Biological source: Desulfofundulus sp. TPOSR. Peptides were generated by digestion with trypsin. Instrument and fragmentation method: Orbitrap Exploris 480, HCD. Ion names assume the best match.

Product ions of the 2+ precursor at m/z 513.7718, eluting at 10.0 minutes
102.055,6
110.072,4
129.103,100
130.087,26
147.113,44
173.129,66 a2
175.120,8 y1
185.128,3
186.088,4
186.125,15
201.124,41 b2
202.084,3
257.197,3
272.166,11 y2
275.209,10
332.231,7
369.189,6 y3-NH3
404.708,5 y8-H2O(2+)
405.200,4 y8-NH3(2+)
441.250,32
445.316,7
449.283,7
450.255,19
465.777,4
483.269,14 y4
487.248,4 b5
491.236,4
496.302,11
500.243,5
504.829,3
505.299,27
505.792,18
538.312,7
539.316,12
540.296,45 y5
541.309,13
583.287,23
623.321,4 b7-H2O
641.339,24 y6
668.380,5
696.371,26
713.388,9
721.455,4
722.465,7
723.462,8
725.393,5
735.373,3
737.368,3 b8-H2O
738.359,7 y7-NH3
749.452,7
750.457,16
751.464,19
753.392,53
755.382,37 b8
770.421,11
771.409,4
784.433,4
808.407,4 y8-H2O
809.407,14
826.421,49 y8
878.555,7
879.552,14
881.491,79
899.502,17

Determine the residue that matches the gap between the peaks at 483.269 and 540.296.
The peaks are 57.027 apart, matching glycine (G) with residue mass 57.021.

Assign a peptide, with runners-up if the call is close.
SLANTGPNPR (prob. 99%)

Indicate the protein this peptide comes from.
Iron-containing alcohol dehydrogenase (GFC01_00340, A0A6N7IL94, Desulfofundulus thermobenzoicus), residues 358 to 367.

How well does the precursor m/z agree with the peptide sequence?
By calculation the m/z is 513.7700, which means an error of +3.5 ppm.

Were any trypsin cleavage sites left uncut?
The peptide contains none.

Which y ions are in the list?
y1, y2, y4, y5, y6 and y8.